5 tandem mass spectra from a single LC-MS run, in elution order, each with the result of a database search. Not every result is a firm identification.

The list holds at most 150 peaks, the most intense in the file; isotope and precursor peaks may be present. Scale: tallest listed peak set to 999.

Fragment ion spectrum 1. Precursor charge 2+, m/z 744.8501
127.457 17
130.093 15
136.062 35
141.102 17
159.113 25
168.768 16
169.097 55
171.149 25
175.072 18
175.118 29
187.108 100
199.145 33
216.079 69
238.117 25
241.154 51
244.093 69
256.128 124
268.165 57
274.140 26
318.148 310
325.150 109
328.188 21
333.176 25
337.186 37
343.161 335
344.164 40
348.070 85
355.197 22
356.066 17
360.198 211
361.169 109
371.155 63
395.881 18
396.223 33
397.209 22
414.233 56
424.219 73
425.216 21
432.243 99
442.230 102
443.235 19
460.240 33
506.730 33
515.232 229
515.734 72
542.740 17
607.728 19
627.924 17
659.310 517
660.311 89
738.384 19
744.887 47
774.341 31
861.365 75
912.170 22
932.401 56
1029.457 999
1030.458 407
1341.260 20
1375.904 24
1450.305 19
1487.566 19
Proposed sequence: VSSSVPASDPSDGQR
Estimated probability: 99%
Peak labels:
175.118 y1
360.198 y3
659.310 y6
774.341 y7
861.365 y8
932.401 y9
1029.457 y10
515.232 y10²⁺
187.108 b2
274.140 b3
361.169 b4
460.240 b5
169.097 b2-H2O
256.128 b3-H2O
343.161 b4-H2O
442.230 b5-H2O
159.113 a2
333.176 a4
432.243 a5
175.072 int(SS)
268.165 int(VPA)
355.197 int(SVPA)
371.155 int(PASD)
344.164 b4-H2O 13C
443.235 b5-H2O 13C
515.734 y10²⁺ 13C
660.311 y6 13C
1030.458 y10 13C

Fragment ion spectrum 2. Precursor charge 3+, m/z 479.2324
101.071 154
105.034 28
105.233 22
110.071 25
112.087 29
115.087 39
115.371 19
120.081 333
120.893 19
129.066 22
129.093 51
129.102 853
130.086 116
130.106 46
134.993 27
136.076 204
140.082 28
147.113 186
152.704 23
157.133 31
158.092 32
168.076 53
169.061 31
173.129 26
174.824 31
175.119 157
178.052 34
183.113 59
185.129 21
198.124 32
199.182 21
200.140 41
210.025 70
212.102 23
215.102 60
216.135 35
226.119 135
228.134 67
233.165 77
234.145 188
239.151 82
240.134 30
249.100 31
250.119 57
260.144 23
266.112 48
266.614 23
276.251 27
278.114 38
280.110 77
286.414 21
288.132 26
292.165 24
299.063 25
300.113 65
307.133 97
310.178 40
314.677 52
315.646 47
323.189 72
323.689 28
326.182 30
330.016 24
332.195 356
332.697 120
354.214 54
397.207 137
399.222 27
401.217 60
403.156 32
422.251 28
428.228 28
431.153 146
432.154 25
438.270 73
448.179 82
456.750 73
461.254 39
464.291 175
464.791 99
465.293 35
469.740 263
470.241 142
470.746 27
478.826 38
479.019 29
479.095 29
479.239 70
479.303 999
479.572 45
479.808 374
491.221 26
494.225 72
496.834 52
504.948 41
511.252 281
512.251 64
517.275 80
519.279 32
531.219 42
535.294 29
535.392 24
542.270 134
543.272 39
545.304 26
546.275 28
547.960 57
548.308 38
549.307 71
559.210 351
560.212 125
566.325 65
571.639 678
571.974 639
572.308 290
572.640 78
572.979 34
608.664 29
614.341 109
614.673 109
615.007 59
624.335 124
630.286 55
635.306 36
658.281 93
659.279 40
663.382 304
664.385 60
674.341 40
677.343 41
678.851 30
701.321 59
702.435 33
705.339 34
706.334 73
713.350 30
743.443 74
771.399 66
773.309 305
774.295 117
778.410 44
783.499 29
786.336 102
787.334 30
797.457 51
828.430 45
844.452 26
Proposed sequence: C[+39.9949]RMQVDPQKYK
Estimated probability: 75%
Peak labels:
147.113 y1
310.178 y2
438.270 y3
566.325 y4
663.382 y5
332.195 y5²⁺
778.410 y6
300.113 b2
431.153 b3
559.210 b4
280.110 b4²⁺
658.281 b5
773.309 b6
129.102 y1-H2O
130.086 y1-NH3
292.165 y2-H2O
549.307 y4-NH3
403.156 a3
531.219 a4
630.286 a5
354.214 int(PQK)
517.275 int(PQKY)
101.071 Q immonium
112.087 R-NH3 immonium
136.076 Y immonium
130.106 y1-H2O 13C
332.697 y5²⁺ 13C
432.154 b3 13C
560.212 b4 13C
659.279 b5 13C
664.385 y5 13C

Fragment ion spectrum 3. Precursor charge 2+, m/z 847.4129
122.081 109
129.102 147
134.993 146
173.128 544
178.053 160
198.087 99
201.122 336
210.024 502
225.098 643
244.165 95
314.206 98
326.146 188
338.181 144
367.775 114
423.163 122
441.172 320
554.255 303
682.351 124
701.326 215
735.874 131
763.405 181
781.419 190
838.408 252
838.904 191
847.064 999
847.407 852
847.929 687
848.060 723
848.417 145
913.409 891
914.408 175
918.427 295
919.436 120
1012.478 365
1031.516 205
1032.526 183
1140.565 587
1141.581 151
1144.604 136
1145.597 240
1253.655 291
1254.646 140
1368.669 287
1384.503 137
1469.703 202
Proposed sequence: SHTDIKVPDFSEYR
Estimated probability: 99%
Peak labels:
338.181 y2
701.326 y5
913.409 y7
1012.478 y8
1253.655 y10
1368.669 y11
225.098 b2
326.146 b3
441.172 b4
554.255 b5
682.351 b6
781.419 b7
1140.565 b10
423.163 b4-H2O
763.405 b7-H2O
838.408 prec-H2O²⁺
847.407 prec²⁺
838.904 prec-H2O²⁺ 13C
914.408 y7 13C

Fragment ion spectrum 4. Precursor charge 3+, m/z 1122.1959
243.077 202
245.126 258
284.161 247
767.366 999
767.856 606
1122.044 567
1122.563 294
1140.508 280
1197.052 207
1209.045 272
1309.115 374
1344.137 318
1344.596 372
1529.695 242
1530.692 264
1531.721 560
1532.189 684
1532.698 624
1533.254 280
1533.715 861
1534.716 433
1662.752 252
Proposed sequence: STLPFMATVLESAEHSEPPQASSSMTAC[+57.0215]GLAR with an M+1 precursor
Estimated probability: 60%
Peak labels:
1140.508 y11
1533.715 y15
767.366 y15²⁺
1662.752 y16
1344.137 y26²⁺
1531.721 y29²⁺
284.161 b3-H2O
1534.716 y15 13C

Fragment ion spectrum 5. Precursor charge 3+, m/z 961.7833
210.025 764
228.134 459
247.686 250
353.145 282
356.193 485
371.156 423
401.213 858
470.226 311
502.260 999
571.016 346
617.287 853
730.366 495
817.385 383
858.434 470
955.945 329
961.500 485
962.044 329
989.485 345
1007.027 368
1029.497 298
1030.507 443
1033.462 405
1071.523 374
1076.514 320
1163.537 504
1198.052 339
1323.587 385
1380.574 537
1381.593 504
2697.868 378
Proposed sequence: AGVQPGTFDGVLMDLGC[+57.0215]SSMQLDTPER with an M+2 precursor
Estimated probability: 99%
Peak labels:
401.213 y3
502.260 y4
617.287 y5
730.366 y6
858.434 y7
989.485 y8
1076.514 y9
1163.537 y10
1323.587 y11
1380.574 y12
228.134 b3
356.193 b4
1029.497 b11
1030.507 b11 13C

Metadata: Species in the dataset: Homo sapiens and Mus musculus. Proteins were cut into peptides with trypsin. Acquisition was done on Q Exactive.